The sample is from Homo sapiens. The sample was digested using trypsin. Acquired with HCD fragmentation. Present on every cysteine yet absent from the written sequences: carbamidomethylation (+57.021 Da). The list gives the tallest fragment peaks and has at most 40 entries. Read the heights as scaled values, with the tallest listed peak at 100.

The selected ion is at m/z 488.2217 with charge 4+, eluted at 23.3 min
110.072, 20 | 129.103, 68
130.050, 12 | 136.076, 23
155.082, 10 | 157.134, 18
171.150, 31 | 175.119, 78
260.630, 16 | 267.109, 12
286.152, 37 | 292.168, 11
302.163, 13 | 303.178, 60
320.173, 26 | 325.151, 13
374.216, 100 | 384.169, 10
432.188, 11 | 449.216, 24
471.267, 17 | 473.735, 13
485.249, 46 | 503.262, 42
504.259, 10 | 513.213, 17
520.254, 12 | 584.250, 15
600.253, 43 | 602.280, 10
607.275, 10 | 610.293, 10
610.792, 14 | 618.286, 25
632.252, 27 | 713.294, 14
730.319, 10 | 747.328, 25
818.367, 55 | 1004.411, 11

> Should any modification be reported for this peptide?
Yes, it bears oxidation on M1.

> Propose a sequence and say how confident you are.
M(+15.99)VHEAEQYKAEDEAQR, near certain, 99%

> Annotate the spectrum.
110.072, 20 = immonium H | 129.103, 68 = ?
130.050, 12 = ? | 136.076, 23 = immonium Y
155.082, 10 = ? | 157.134, 18 = ?
171.150, 31 = ? | 175.119, 78 = y1
260.630, 16 = ? | 267.109, 12 = int(HE)
286.152, 37 = y2-NH3 | 292.168, 11 = int(YK)
302.163, 13 = ? | 303.178, 60 = y2
320.173, 26 = b3-CH4SO | 325.151, 13 = ?
374.216, 100 = y3 | 384.169, 10 = b3
432.188, 11 = ? | 449.216, 24 = b4-CH4SO
471.267, 17 = ? | 473.735, 13 = y8++
485.249, 46 = y4-H2O | 503.262, 42 = y4
504.259, 10 = ? | 513.213, 17 = b4
520.254, 12 = b5-CH4SO | 584.250, 15 = b5
600.253, 43 = ? | 602.280, 10 = b10++
607.275, 10 = ? | 610.293, 10 = y10-H2O++
610.792, 14 = y10-H2O++ 13C | 618.286, 25 = y5
632.252, 27 = ? | 713.294, 14 = b6
730.319, 10 = ? | 747.328, 25 = y6
818.367, 55 = y7 | 1004.411, 11 = b8

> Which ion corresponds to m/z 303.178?
You are looking at y2 at m/z 303.178, which corresponds to the last 2 residues (QR), charge 1+.

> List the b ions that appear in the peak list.
b3, b4, b5, b6, b8 and b10.

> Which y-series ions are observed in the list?
y1, y2, y3, y4, y5, y6, y7 and y8.